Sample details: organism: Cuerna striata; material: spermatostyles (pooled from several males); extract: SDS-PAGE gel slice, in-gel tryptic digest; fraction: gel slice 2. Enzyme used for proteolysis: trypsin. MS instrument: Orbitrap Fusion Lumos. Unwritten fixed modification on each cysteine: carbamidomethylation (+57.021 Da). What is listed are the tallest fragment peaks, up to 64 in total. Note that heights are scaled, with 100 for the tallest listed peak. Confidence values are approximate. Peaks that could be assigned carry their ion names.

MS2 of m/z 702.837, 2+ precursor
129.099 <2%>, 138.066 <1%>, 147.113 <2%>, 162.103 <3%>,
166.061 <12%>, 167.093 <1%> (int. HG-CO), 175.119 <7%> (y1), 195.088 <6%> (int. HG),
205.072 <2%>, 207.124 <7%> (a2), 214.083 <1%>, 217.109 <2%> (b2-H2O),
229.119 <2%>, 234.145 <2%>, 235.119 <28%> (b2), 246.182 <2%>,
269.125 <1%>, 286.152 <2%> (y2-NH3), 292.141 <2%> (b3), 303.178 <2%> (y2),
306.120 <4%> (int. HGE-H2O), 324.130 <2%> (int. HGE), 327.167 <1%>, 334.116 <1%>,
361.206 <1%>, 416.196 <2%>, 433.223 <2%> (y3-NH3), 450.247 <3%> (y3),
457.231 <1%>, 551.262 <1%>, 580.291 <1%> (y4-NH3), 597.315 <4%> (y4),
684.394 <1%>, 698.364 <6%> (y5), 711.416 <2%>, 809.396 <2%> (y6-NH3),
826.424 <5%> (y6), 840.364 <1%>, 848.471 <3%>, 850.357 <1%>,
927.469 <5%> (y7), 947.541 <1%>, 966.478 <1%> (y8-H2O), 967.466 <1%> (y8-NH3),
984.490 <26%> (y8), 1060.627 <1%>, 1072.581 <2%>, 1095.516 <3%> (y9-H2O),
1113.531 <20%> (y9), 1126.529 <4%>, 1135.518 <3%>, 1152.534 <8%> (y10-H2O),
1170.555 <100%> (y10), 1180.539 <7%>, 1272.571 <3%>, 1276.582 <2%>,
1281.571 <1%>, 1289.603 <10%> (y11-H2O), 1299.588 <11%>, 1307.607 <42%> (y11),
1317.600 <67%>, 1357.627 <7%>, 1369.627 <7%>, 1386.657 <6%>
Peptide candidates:
  PHGEGTQTFFQR (99%)
Elemental formula: C62H89N19O19
Matched intensity: 64%
Cleavages seen: 11 of 11
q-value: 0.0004
Source protein: ATP synthase subunit gamma (g.2178, A0A1B6EJI0)
Observed mass: 1403.659 Da
Residues whose order the peaks leave open: none